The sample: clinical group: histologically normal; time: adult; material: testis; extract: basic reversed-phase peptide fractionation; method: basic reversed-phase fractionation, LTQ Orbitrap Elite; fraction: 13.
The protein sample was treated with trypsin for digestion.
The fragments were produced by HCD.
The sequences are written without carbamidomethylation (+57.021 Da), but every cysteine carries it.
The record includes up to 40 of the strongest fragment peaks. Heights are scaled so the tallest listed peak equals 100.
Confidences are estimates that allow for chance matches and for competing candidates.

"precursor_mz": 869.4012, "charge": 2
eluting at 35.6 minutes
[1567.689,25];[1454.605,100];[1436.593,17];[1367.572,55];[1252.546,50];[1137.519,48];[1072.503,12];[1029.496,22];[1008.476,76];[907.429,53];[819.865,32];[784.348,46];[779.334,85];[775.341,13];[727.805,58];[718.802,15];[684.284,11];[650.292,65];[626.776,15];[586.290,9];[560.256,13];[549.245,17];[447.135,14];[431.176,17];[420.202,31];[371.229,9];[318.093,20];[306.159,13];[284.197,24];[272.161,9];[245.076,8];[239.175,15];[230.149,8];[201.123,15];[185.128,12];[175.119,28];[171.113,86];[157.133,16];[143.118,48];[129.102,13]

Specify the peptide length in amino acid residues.
It has 15 residues.

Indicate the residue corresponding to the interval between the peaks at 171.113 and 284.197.
Taking the difference yields 113.084, in agreement with leucine or isoleucine (L/I), residue mass 113.084.

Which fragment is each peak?
y1 +R = 175.119; y2 +M = 306.159; y3 +N = 420.202; y4 +E = 549.245; y5 +T = 650.292; y6 +E = 779.334; y7 +K = 907.429; y8 +T = 1008.476; y9 +E = 1137.519; y10 +D = 1252.546; y10 2+ = 626.776; y11 +D = 1367.572; y11 2+ = 684.284; y12 +S = 1454.605; y12 2+ = 727.805; y13 +L = 1567.689; y13 2+ = 784.348; y14 2+ +A = 819.865; b2 +VA = 171.113; b3 +L = 284.197; b4 +S = 371.229; y9-H2O 2+ = 560.256; y12-H2O = 1436.593; y12-H2O 2+ = 718.802; y13-H2O 2+ = 775.341; a2 = 143.118; int(AL-CO) = 157.133; int(AL) = 185.128; int(LS) = 201.123; int(TK) = 230.149; int(DE) = 245.076; int(ALS) = 272.161; int(SDD) = 318.093; int(LSDD) = 431.176; int(SDDE) = 447.135

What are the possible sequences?
1. VALSDDETKETENMR | almost certain

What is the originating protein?
DNA polymerase delta subunit 3 (POLD3, Q15054), residues 304 to 318.

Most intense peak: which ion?
The peak at m/z 1454.605 is y12: the last 12 residues (SDDETKETENMR), charge 1+.

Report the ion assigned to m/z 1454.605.
The peak at m/z 1454.605 belongs to y12, i.e. the last 12 residues (SDDETKETENMR), charge 1+.

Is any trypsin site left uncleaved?
1 left uncut: after K9.